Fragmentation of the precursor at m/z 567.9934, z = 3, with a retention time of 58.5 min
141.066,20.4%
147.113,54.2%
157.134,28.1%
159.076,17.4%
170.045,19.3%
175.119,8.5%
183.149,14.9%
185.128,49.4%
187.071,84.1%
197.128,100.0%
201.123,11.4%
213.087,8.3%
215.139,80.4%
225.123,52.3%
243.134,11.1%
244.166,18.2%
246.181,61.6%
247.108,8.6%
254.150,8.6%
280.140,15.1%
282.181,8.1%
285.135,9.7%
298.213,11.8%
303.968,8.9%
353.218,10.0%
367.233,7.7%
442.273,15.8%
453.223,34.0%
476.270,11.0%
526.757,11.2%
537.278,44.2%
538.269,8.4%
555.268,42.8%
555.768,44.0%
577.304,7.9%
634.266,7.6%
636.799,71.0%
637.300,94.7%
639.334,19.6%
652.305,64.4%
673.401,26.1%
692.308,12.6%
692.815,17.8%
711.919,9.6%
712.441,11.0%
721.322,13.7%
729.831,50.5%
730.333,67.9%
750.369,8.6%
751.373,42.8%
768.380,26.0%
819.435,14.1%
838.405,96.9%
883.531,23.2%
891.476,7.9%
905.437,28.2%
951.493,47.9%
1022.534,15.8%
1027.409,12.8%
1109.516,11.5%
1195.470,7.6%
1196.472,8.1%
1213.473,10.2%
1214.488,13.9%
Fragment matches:
147.113,y1
280.140,b3
442.273,y8++
577.304,b6
673.401,y6
711.919,y13++
819.435,b8
883.531,y8
Rank 1: AAHPLSIEPIGVRVDK
Confidence: 90%
Not ruled out: none in contention
Calculated monoisotopic mass: 1700.9574 Da
Mass error: +0.6 ppm
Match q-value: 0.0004
Protein: ferroxidase (CP, A0A3Q1NJB1)
Location: 468-483
Taxon: Bos taurus
Measured neutral mass: 1700.958 Da
Probable co-eluting peptide: LALSVDGAYAR, charge 2, m/z 568.31; its peaks: y1 175.119, b2 185.128, b3 298.213, y5 537.278, y6 652.305, y7 751.373, y8 838.405, y9 951.493

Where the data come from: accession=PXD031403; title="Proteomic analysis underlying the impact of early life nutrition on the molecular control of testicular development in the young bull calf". The analysed material came from Bos taurus. Conditions of this sample: material: testes parenchyma. Proteins were cut into peptides with trypsin. Spectra from Q Exactive, fragmentation method HCD.